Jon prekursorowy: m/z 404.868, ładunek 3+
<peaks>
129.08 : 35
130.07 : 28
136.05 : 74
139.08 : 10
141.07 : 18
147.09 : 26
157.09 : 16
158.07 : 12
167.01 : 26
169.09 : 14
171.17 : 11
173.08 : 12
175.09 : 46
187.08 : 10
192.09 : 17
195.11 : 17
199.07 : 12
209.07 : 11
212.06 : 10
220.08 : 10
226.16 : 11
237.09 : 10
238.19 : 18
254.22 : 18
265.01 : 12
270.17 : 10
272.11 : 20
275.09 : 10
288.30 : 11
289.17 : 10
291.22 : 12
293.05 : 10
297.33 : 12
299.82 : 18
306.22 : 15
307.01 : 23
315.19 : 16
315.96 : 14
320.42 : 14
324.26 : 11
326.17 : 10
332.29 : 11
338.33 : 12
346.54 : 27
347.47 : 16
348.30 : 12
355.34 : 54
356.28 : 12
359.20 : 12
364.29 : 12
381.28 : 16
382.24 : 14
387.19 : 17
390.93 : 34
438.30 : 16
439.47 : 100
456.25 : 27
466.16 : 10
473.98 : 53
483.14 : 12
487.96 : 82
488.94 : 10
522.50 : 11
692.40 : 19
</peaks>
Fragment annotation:
y_1 +R 175.09
y_3 +PS 359.20
y_4 +P 456.25
y_5^2 +R 307.01
y_6^2 +P 355.34
y_7^2 +A 390.93
y_8^2 +P 439.47
b_2 +AP 169.09
y_9-H3PO4^2 473.98
b_3-H3PO4 238.19
a_2 141.07
First choice: APS(+79.97)PAPRPPSR
How sure: 95%
Modified residues: phosphorylation on S3; Chemical formula: C49H82N17O17P; Intensity explained: 31%; From protein: G protein-regulated inducer of neurite outgrowth 1 (Gprin1, Q3UNH4); Residues: 762-772; Species: Mus musculus; Neutral mass: 1211.582 Da; Stretches of unproven order: A1-P2, P9-S10

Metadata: Biological source: Mus musculus. Acquisition instrument: Orbitrap Fusion Lumos. Fragment tolerance: 0.5 m/z.